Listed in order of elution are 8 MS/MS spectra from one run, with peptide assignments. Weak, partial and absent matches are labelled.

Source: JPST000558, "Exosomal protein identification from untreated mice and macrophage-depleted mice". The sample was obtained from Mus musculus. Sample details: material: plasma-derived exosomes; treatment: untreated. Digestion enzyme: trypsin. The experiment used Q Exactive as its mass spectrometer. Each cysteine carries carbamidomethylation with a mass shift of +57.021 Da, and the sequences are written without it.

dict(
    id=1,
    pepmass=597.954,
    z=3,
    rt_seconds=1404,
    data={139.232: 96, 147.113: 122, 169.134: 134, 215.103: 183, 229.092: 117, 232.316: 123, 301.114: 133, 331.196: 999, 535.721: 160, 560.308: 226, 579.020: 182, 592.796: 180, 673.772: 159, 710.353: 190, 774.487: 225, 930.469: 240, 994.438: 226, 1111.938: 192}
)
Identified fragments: 147.113 = y1+ +K | 331.196 = y3+ +PS | 560.308 = y5+ +TQ | 994.438 = y9+ | 710.353 = y13++ | 215.103 = b2+ +VD
Potential peptides:
1) VDGTPVTQGM(ox)ETTQPSK (90%)
Formula: C73H122N20O30S

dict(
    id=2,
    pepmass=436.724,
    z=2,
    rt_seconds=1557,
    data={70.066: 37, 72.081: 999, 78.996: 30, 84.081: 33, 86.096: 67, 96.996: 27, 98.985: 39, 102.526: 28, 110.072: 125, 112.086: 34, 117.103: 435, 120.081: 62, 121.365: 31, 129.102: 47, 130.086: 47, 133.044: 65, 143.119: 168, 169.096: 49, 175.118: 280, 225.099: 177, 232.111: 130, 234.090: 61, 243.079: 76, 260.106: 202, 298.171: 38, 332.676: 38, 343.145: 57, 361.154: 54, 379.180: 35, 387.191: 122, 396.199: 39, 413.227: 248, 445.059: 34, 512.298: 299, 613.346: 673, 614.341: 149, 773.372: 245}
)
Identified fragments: nothing assigned
Potential peptides: unidentified

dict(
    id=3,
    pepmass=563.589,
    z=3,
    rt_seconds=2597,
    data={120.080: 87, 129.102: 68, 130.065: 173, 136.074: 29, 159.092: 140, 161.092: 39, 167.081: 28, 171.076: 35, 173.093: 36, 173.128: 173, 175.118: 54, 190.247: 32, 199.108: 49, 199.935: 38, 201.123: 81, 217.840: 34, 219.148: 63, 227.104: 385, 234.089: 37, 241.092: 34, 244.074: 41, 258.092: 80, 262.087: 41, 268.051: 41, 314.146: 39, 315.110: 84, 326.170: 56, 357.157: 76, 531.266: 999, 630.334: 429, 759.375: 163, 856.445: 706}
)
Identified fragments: 175.118 = y1+ +R | 531.266 = y4+ +PCV | 630.334 = y5+ +V | 759.375 = y6+ +E | 262.087 = b2+ +CT | 244.074 = b2-H2O+ | 315.110 = b3-H2O+ | 234.089 = a2+ | 326.170 = internal PEV | 357.157 = internal VPC | 159.092 = imm. W
Potential peptides:
1) CTAQGWEPEVPCVR (90%)
Formula: C71H109N21O23S2

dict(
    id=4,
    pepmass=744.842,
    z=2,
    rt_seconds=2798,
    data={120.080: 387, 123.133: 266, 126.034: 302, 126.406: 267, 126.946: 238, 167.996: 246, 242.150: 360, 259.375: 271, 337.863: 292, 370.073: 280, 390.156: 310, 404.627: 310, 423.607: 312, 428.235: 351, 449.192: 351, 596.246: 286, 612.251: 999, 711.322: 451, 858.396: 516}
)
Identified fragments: nothing assigned
Potential peptides: unassigned

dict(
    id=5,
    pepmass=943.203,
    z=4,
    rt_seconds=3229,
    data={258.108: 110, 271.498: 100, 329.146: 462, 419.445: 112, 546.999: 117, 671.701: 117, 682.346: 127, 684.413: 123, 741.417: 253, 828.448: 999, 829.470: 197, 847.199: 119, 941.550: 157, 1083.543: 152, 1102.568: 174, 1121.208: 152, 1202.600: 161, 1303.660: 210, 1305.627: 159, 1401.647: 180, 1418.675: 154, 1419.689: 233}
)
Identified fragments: 684.413 = y6+ | 741.417 = y7+ +G | 828.448 = y8+ +S | 941.550 = y9+ +I | 1202.600 = y11+ +TC | 1303.660 = y12+ +T | 1418.675 = y13+ +D | 329.146 = b3+ +AQE | 1083.543 = y10-H2O+ | 1401.647 = y13-NH3+ | 258.108 = internal QE | 1419.689 = y13+ iso1
Potential peptides:
1) AQELSYTSATTTDQHGLAEFSIDTTCISGSSLHIK (60%)

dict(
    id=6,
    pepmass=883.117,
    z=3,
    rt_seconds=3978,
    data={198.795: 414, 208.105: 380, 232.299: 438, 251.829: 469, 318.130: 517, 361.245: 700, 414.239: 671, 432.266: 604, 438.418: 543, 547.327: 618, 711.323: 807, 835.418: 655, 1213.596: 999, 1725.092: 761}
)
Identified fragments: 361.245 = y3+ +LTK | 547.327 = y4+ +W | 1213.596 = y10+ | 414.239 = b4+
Potential peptides:
1) LTAQPAPSPEDLTLSM(ox)STIMWLTK (35%)
2) LTAQPAPSPEDLTLSMSTIM(ox)WLTK (25%)
The fragments leave the site open.

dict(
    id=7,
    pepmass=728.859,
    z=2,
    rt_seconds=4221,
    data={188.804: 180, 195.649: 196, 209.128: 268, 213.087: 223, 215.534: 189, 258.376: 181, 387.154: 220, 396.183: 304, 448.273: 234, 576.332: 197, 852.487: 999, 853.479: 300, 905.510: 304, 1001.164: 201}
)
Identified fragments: 448.273 = y4+ | 576.332 = y5+ +Q | 852.487 = y7+ +YL
Potential peptides:
1) GSGSGCVYLQTSLK (60%)

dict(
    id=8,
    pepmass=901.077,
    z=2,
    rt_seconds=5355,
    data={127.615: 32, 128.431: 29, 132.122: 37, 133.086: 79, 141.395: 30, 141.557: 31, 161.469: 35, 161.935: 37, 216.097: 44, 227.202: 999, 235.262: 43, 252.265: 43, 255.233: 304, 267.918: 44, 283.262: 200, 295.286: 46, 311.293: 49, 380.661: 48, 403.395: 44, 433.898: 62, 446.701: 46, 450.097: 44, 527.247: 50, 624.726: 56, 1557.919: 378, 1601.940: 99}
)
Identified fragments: nothing assigned
Potential peptides: no reliable match